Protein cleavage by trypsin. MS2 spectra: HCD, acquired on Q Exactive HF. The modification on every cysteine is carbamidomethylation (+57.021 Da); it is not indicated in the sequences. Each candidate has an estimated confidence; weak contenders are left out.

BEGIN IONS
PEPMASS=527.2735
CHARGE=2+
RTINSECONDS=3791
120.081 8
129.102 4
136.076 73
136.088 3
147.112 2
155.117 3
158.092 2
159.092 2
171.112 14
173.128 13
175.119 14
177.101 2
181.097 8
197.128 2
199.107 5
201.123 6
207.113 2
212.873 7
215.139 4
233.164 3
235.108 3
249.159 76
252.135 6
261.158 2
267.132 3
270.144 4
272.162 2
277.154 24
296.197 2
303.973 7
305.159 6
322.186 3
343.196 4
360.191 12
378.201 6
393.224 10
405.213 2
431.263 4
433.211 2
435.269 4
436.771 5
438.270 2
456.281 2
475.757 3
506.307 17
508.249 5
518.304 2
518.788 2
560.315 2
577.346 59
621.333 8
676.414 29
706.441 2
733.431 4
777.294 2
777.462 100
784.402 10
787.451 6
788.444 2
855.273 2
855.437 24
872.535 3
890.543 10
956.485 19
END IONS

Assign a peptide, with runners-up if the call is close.
PTAYIDFAR
Confidence: 0.98

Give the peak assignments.
immonium Y (136.08); y7 (855.44); y8 (956.49); a2 (171.11); y1 (175.12); y6 (784.40); y3 (393.22); b2-H2O (181.10); immonium F (120.08); y5 (621.33); b3-H2O (252.14); b2 (199.11); y4 (508.25); b3 (270.14); a4 (405.21); y1-NH3 (158.09); b4 (433.21)